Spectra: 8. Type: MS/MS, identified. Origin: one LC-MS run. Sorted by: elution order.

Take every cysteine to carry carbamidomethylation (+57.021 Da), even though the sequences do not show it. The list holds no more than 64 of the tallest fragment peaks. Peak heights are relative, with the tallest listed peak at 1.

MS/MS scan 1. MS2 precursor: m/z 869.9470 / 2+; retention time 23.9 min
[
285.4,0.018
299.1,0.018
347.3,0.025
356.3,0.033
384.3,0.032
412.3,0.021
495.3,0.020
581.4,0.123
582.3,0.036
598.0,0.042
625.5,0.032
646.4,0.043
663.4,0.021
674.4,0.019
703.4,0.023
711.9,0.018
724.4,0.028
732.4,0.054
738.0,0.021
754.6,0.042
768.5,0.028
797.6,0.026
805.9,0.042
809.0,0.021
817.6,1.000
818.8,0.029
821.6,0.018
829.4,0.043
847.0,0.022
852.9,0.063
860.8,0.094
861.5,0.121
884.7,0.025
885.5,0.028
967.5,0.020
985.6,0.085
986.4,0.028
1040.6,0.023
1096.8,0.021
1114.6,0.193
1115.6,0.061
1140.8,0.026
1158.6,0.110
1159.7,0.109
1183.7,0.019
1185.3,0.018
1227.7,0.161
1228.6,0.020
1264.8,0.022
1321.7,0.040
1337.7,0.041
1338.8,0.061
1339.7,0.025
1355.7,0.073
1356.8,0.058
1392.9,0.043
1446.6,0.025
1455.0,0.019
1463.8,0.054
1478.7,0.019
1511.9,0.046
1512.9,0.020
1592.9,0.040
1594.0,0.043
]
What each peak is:
347.3 y3 +AEK
581.4 y5 +YA
985.6 y9
1114.6 y10 +E
1227.7 y11 +I
1355.7 y12 +Q
1511.9 y14 +GV
805.9 y15 2+ +V
384.3 b4
625.5 b6 +QI
754.6 b7 +E
1158.6 b11
1321.7 b12 +Y
1392.9 b13 +A
1463.8 b14 +A
967.5 y9-H2O
1337.7 y12-H2O
1338.8 y12-NH3
1594.0 y15-NH3
1140.8 b11-H2O
356.3 a4
860.8 precursor-H2O 2+
582.3 y5 isotope
986.4 y9 isotope
1115.6 y10 isotope
1228.6 y11 isotope
1339.7 y12-NH3 isotope
1356.8 y12 isotope
1512.9 y14 isotope
Proposed sequence: KVGVQIETTSDYAAEK
Confidence: 99%
Theoretical neutral mass: 1737.8785 Da | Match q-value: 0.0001 | Taxon: Eubacterium limosum

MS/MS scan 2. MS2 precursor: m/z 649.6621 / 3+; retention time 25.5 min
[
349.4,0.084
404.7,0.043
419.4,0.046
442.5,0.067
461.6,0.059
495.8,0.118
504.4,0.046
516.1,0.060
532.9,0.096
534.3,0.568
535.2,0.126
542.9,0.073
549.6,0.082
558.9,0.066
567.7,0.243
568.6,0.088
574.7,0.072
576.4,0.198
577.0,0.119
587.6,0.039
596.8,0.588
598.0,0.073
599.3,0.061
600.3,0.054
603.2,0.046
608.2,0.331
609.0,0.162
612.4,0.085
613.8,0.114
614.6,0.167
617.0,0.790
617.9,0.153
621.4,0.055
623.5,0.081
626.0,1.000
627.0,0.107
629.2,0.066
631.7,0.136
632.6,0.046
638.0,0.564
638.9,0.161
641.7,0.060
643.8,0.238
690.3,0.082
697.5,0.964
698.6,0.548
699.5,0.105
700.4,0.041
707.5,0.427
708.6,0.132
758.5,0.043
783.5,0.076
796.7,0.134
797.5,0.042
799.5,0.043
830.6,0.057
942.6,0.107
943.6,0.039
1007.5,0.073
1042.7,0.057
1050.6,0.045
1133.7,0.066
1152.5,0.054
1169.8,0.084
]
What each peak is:
534.3 y4
697.5 y5 +Y
349.4 y5 2+
442.5 y7 2+ +SV
542.9 y10 2+ +GSG
612.4 y17 3+
1007.5 b10
504.4 b10 2+
532.9 b11 2+ +G
576.4 b12 2+ +S
626.0 b13 2+ +V
707.5 b14 2+ +Y
419.4 y3-H2O
1133.7 b12-H2O
617.0 b13-H2O 2+
796.7 y6 or b16-H2O 2+
643.8 precursor-H2O 3+
535.2 y4 isotope
698.6 y5 isotope
Proposed sequence: LVAHVNNDGSGSVYPVYR
Confidence: 90%
Theoretical neutral mass: 1945.9646 Da | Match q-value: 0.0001

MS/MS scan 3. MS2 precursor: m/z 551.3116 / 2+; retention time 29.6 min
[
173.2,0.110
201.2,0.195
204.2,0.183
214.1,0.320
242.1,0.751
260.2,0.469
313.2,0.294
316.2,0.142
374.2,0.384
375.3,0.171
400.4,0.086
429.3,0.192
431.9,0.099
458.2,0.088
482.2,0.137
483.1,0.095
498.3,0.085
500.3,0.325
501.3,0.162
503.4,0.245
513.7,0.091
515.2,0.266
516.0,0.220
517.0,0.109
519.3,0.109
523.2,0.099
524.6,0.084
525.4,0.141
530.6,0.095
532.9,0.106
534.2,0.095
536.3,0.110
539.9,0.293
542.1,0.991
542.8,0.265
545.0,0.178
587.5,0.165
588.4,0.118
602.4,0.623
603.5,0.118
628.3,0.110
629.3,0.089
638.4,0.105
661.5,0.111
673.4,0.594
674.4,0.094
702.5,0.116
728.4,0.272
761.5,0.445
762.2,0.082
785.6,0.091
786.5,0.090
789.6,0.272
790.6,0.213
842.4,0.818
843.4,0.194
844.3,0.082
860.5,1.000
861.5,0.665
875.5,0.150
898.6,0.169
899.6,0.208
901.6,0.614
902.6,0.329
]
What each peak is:
204.2 y2 +GK
374.2 y4 +GL
503.4 y5 +E
602.4 y6 +V
673.4 y7 +A
786.5 y8 +L
901.6 y9 +D
201.2 b2 +SL
316.2 b3 +D
429.3 b4 +L
500.3 b5 +A
728.4 b7 +VE
898.6 b9 +GL
482.2 b5-H2O
173.2 a2
542.1 precursor-H2O 2+
603.5 y6 isotope
674.4 y7 isotope
902.6 y9 isotope
Proposed sequence: SLDLAVEGLGK
Confidence: 99%
Theoretical neutral mass: 1100.6077 Da | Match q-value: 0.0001

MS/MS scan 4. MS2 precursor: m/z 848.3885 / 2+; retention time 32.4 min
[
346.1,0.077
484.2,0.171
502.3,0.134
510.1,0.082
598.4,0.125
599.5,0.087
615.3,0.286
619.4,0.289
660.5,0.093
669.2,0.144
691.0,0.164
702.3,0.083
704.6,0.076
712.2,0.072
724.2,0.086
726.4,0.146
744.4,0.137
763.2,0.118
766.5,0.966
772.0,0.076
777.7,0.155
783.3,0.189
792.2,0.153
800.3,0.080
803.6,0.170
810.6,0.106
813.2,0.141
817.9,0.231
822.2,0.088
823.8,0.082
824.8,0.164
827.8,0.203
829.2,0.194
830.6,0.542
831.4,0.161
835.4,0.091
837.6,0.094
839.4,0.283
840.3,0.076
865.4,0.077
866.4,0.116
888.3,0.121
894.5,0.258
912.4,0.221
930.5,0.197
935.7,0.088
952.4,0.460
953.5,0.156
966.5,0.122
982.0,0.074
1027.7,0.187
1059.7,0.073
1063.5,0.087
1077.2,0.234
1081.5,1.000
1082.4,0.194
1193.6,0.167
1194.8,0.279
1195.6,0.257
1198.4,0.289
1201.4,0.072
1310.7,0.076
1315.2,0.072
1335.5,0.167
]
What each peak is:
619.4 y5
766.5 y6 +F
865.4 y7 +V
952.4 y8 +S
1081.5 y9 +E
1194.8 y10 +I
691.0 y12 2+ +DA
502.3 b5
615.3 b6 +I
744.4 b7 +E
831.4 b8 +S
930.5 b9 +V
1335.5 b12 +FEE
1063.5 y9-H2O
484.2 b5-H2O
726.4 b7-H2O
912.4 b9-H2O
1059.7 b10-H2O
839.4 precursor-H2O 2+
953.5 y8 isotope
1082.4 y9 isotope
1195.6 y10 isotope
Proposed sequence: EVSDAIESVFEEEGR
Confidence: 99%
Theoretical neutral mass: 1694.7635 Da | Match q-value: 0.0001

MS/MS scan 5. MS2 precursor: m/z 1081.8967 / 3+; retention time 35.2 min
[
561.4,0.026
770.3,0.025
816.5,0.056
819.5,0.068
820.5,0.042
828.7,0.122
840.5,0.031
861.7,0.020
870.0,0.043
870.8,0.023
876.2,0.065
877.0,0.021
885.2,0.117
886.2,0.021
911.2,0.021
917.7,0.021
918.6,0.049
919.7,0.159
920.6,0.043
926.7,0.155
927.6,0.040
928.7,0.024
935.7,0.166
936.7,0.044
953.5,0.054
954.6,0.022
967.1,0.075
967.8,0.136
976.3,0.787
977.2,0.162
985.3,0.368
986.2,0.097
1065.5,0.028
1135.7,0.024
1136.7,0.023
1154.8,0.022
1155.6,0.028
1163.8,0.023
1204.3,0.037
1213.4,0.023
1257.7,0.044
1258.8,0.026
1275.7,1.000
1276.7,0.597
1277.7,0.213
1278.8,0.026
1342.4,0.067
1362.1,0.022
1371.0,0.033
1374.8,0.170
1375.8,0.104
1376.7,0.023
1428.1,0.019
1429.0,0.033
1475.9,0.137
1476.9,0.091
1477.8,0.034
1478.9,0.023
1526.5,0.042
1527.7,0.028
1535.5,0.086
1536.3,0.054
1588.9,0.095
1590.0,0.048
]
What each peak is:
561.4 y5
918.6 y8 +VEE
1065.5 y9 +F
1275.7 y11 +PL
1374.8 y12 +V
1475.9 y13 +T
1588.9 y14 +I
816.5 b9
828.7 b18 2+
885.2 b19 2+ +I
935.7 b20 2+ +T
985.3 b21 2+ +V
1163.8 b24 2+ +PLF
1213.4 b25 2+ +V
1342.4 b27 2+ +EE
1371.0 b28 2+ +G
1535.5 b31 2+ +DTI
1257.7 y11-H2O
926.7 b20-H2O 2+
976.3 b21-H2O 2+
1276.7 y11 isotope
1375.8 y12 isotope
1476.9 y13 isotope
1590.0 y14 isotope
Proposed sequence: GDTATGANKPATLETGAVITVPLFVEEGDTIR
Confidence: 99%
Theoretical neutral mass: 3242.6671 Da | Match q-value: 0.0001 | Taxon: Eubacterium limosum

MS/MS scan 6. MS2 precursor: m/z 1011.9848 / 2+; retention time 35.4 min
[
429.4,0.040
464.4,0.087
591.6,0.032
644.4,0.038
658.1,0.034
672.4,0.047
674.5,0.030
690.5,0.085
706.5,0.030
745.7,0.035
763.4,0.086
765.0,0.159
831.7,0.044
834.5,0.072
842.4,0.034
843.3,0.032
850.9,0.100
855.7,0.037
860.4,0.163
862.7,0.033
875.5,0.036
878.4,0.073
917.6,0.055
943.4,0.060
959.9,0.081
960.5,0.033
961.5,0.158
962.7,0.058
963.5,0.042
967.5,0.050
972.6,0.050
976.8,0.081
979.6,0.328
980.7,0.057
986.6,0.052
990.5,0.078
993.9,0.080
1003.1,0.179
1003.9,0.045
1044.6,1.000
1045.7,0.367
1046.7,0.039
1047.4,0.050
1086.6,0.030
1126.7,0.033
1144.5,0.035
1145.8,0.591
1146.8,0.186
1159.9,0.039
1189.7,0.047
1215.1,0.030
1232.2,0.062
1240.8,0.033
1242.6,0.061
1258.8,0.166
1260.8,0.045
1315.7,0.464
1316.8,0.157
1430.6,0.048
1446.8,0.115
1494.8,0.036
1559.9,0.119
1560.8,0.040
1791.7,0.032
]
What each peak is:
464.4 y4
706.5 y6 +LE
763.4 y7 +G
834.5 y8 +A
1044.6 y10 +PL
1145.8 y11 +T
1258.8 y12 +L
1315.7 y13 +G
1446.8 y14 +M
875.5 y17 2+ +DTS
878.4 b8
979.6 b9 +T
1189.7 b11 +PL
1260.8 b12 +A
1430.6 b14 +GL
1559.9 b15 +E
1240.8 y12-H2O
690.5 b6-H2O
860.4 b8-H2O
961.5 b9-H2O
1242.6 b12-H2O
1003.1 precursor-H2O 2+
962.7 b9-H2O isotope
980.7 b9 isotope
1045.7 y10 isotope
1146.8 y11 isotope
1316.8 y13 isotope
1560.8 b15 isotope
Proposed sequence: CIDTSMGLTPLAGLEMGTR
Confidence: 99%
Theoretical neutral mass: 2021.9584 Da | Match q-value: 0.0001 | Taxon: Eubacterium limosum

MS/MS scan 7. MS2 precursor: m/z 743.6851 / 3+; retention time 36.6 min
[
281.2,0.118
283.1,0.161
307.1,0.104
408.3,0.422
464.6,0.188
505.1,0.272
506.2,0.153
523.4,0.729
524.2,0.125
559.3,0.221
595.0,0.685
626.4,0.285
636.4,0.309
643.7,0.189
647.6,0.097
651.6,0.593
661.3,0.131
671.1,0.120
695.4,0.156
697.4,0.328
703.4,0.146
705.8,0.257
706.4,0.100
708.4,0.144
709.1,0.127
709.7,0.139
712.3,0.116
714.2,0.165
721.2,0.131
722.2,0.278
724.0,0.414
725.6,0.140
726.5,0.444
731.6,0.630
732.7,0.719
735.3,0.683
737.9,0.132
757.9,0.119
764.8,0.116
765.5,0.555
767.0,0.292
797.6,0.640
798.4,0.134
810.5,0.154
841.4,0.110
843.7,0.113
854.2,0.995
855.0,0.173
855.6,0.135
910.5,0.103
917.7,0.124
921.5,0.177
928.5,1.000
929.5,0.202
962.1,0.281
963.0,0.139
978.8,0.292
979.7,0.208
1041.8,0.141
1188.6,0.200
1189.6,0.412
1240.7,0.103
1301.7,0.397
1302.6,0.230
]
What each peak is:
307.1 y2 +CK
408.3 y3 +T
523.4 y4 +D
636.4 y5 +I
765.5 y6 +E
928.5 y7 +Y
767.0 y13 2+
626.4 b7
697.4 b8 +A
841.4 b10 +GS
559.3 b12 2+ +FE
1188.6 b13 +A
595.0 b13 2+
1301.7 b14 +I
651.6 b14 2+
732.7 b15 2+ +Y
797.6 b16 2+ +E
854.2 b17 2+ +I
962.1 b19 2+ +DT
910.5 y7-H2O
757.9 y13-H2O 2+
724.0 b15-H2O 2+
726.5 a9
737.9 precursor-H2O 3+
524.2 y4 isotope
929.5 y7 isotope
1302.6 b14 isotope
Proposed sequence: GPTAAEVAGSFEAIYEIDTCK
Confidence: 99%
Theoretical neutral mass: 2228.0307 Da | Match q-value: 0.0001

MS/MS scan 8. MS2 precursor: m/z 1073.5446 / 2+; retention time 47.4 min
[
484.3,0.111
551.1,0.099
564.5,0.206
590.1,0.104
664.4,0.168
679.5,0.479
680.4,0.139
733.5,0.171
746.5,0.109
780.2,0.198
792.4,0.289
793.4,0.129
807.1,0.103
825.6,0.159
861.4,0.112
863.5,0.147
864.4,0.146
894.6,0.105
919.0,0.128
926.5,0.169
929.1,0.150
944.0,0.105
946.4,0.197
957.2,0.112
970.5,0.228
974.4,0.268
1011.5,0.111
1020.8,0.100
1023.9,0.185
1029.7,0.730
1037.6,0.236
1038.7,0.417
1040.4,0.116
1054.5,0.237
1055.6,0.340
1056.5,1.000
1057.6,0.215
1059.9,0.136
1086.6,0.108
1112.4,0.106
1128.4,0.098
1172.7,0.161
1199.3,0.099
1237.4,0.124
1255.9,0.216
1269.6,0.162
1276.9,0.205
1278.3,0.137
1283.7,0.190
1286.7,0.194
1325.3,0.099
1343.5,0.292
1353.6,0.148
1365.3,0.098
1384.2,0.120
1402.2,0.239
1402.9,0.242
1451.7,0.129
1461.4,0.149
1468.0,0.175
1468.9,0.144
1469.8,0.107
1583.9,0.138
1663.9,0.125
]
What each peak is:
564.5 y5
679.5 y6 +D
792.4 y7 +L
863.5 y8 +A
1172.7 y11 +VPL
1286.7 y12 +N
484.3 b4
974.4 b8
1283.7 b11 +VPL
1468.0 b13 +AL
1055.6 b9-H2O
946.4 a8
1056.5 b9-NH3 or y10-NH3
680.4 y6 isotope
793.4 y7 isotope
1468.9 b13 isotope
Proposed sequence: LLQENFDNVPLALDTANMK
Confidence: 90%
Theoretical neutral mass: 2145.0776 Da | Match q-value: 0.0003 | Taxon: Eubacterium limosum

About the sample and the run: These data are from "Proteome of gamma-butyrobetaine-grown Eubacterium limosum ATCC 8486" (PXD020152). organism=Eubacterium limosum. Experimental condition: strain: ATCC 8486; genome: CP019962.1; material: cells; treatment: gamma-butyrobetaine as growth substrate; dose: 50 mM; medium: defined anaerobic low salt medium. Protein digestion was performed with trypsin. Analysis was carried out on Orbitrap Fusion. Fragments were measured at unit resolution, so match them within 0.5 m/z.